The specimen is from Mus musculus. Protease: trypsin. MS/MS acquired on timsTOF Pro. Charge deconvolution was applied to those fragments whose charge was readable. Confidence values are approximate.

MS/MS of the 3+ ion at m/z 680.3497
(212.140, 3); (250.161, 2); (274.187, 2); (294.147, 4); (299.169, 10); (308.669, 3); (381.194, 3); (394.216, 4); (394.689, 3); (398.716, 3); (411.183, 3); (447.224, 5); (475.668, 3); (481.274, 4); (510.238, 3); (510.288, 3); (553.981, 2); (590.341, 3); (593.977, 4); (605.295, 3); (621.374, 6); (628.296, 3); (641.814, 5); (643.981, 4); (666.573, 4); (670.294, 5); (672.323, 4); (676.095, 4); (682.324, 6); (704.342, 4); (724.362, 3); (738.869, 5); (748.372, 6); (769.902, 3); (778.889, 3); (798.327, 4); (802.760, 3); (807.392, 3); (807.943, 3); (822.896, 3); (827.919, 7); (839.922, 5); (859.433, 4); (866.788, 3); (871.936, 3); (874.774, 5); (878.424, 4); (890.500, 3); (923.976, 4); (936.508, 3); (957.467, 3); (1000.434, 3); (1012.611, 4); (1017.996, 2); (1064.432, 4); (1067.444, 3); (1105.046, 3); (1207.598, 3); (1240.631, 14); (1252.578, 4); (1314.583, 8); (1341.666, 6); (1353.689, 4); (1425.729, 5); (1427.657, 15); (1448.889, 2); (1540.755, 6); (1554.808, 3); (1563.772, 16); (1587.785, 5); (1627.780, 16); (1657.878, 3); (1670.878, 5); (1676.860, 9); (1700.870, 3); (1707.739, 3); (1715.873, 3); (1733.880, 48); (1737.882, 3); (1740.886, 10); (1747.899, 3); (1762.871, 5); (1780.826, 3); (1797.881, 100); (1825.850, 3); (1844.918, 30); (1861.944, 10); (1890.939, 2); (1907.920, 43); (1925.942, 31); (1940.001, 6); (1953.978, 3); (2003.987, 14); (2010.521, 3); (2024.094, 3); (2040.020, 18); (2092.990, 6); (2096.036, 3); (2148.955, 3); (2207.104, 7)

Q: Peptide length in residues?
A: Residue count: 17.

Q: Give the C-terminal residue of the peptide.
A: Residue: lysine (K).

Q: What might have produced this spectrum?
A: IQGISILHLEHEM(+15.99)EVM(+15.99)K
Reliability: confident

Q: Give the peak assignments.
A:
  1797.88 y15
  1733.88 y15-CH4SO
  1907.92 y16-H2O
  1925.94 y16
  1627.78 y13
  1563.77 y13-CH4SO
  1427.66 y11
  1861.94 y16-CH4SO
  299.17 b3
  1740.89 y14
  1676.86 y14-CH4SO
  1314.58 y10
  1540.76 y12
  798.33 y6
  481.27 b5-H2O
  1353.69 b12-NH3
  294.15 y2
  1064.43 y8
  1780.83 y15-NH3
  605.30 y5-CH4SO
  1000.43 y8-CH4SO

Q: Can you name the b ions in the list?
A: b3.

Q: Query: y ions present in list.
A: y2, y6, y8, y10, y11, y12, y13, y14, y15 and y16.

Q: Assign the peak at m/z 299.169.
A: You are looking at b3 at m/z 299.169, which corresponds to the first 3 residues (IQG), charge 1+.